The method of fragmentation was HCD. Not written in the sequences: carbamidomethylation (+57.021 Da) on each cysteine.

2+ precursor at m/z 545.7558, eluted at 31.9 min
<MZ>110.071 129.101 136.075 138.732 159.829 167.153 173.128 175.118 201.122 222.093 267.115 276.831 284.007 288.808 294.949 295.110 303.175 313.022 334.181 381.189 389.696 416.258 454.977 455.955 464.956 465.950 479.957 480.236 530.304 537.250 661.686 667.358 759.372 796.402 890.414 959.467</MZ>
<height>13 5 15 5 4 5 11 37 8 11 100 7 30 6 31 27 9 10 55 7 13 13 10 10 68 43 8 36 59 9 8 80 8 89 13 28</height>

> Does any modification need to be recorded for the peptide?
No modifications to list.

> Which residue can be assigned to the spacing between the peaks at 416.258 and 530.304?
The match is asparagine (N): gap 114.046, residue mass 114.043.

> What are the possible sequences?
MYEHNLQR
Conf.: 0.99

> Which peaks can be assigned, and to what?
110.07 is imm. H | 136.08 is imm. Y | 175.12 is y1 | 267.12 is a2 | 295.11 is b2 | 303.18 is y2 | 334.18 is y5++ | 389.70 is y6-H2O++ | 416.26 is y3 | 480.24 is y7++ | 530.30 is y4 | 537.25 is p-NH3++ | 667.36 is y5 | 796.40 is y6 | 959.47 is y7

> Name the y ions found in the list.
y1, y2, y3, y4, y5, y6 and y7.

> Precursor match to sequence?
Calculated m/z: 545.7586; error: -5.1 ppm.

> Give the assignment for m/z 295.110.
The peak at m/z 295.110 comes from b2, that is, the first 2 residues (MY), charge 1+.

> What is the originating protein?
Protein PTHB1 (BBS9, Q3SYG4), residues 126 to 133.